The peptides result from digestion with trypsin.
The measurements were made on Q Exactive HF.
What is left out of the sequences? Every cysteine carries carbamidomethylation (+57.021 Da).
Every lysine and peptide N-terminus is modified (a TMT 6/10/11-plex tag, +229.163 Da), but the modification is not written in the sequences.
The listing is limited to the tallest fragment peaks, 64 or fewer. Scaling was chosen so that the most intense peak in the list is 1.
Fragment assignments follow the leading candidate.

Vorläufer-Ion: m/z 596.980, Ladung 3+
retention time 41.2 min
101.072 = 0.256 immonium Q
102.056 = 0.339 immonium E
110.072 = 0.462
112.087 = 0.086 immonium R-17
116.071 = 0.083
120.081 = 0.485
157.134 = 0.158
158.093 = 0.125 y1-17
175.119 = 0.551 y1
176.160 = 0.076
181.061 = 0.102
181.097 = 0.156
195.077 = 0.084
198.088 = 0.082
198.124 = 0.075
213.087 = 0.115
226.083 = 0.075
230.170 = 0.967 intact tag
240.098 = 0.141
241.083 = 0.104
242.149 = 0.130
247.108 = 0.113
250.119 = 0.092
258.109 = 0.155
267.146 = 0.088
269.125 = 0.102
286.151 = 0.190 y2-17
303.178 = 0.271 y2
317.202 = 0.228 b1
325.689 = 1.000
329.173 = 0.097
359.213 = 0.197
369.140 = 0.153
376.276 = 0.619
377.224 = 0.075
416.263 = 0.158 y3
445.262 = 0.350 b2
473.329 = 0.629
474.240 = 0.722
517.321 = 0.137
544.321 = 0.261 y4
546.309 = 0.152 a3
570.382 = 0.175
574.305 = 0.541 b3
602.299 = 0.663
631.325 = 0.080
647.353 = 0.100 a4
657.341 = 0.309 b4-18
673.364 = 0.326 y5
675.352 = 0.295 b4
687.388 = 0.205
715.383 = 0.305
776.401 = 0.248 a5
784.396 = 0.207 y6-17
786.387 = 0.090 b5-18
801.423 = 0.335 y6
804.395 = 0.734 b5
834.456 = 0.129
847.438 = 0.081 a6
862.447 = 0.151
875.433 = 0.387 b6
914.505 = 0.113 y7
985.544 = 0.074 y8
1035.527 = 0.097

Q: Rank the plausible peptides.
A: SQETEALQEQLQR (confidence 90%)

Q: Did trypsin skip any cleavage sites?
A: There are none.

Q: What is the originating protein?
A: Rab-interacting lysosomal protein (Rilp, Q5ND29), residues 137 to 149.

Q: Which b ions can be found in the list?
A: b1, b2, b3, b4, b5 and b6.

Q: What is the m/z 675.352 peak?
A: At m/z 675.352: b4, corresponding to the first 4 residues (SQET), charge 1+.